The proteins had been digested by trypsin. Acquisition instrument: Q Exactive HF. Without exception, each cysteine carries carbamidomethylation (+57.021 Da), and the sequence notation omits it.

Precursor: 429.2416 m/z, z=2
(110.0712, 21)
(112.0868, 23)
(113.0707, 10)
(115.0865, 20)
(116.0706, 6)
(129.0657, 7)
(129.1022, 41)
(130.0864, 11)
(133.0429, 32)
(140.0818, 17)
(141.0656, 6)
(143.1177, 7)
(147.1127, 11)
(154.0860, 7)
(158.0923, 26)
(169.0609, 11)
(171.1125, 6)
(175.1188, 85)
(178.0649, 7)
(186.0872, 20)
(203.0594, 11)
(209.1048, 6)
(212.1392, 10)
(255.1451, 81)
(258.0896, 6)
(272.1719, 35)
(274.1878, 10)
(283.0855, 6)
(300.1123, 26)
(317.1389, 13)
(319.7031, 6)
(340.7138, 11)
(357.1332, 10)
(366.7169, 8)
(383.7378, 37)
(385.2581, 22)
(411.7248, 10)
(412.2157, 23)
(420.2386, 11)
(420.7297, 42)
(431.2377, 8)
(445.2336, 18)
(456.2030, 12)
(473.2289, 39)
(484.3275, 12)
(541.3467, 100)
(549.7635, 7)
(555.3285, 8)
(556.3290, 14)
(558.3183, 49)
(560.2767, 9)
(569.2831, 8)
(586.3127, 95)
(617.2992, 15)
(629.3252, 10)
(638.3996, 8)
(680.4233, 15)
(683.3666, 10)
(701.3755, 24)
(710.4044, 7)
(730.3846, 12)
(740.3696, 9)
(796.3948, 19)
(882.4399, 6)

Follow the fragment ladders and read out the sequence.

The precursor has m/z 429.2416 and charge 2+, which gives a neutral mass of 856.469 Da.

y ladder from the C-terminus, baseline water + proton = 19.018:
y1 175.1188: +156.1010 = R
y2 272.1719: +97.0531 = P
y3 385.2581: +113.0862 = L/I
y4 484.3275: +99.0694 = V
y5 541.3467: +57.0192 = G
Spacing between the final y ion and MH+: 316.13 = tentatively C(+57.02) + R, order unknown

The b ladder begins at 1.007 (a proton) and is read from the N-terminus:
b2 317.1389: +316.1316 = tentatively C(+57.02) + R, order unknown
b 473.2289: +156.0900 = tentatively R, or G + V, order unknown
b 586.3127: +113.0838 = L/I
b 683.3666: +97.0539 = P
Remaining mass between the last b ion and MH+ - H2O: 156.10 = R

So far the sequence reads (316.1316 Da)GVLPR, with masses in place of the unread parts. Mass does not tell L from I, so L stands for either.

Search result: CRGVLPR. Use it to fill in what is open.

Gap 316.1316 -> C[Carbamidomethyl]R (316.132)
The peptide's calculated mass is 856.470 Da.

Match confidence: 99%
Peak labels: 112.0868 R-NH3 immonium | 133.0429 a1 | 158.0923 y1-NH3 | 175.1188 y1 | 255.1451 y2-NH3 | 272.1719 y2 | 300.1123 b2-NH3 | 317.1389 b2 | 340.7138 y6-NH3 2+ | 357.1332 b3-NH3 | 385.2581 y3 | 420.2386 p-H2O 2+ | 420.7297 p-NH3 2+ | 445.2336 a4 | 456.2030 b4-NH3 | 473.2289 b4 | 484.3275 y4 | 541.3467 y5 | 558.3183 a5 | 569.2831 b5-NH3 | 586.3127 b5 | 680.4233 y6-NH3 | 683.3666 b6